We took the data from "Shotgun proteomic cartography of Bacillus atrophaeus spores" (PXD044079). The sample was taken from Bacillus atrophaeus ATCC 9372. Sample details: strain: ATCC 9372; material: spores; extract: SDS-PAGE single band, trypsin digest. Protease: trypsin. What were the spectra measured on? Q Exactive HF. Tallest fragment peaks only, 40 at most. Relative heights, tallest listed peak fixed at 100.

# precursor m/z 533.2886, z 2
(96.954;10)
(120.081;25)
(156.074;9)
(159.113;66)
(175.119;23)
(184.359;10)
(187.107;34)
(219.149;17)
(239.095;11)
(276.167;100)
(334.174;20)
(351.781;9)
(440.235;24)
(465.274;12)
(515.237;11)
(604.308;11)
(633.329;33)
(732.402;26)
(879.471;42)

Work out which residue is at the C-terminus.
Arginine (R).

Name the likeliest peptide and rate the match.
1. SVFVNKDTR | 99%

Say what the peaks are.
175.119 is y1+ | 276.167 is y2+ | 633.329 is y5+ | 732.402 is y6+ | 879.471 is y7+ | 440.235 is y7++ | 187.107 is b2+ | 334.174 is b3+ | 159.113 is a2+ | 120.081 is F immonium

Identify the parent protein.
Succinate--CoA ligase [ADP-forming] subunit alpha (sucD, A0ABM5LWL2), residues 2 to 10.

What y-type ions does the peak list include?
y1, y2, y5, y6 and y7.

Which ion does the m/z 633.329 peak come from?
The ion y5+ gives the peak at m/z 633.329; it corresponds to the last 5 residues (NKDTR), charge 1+.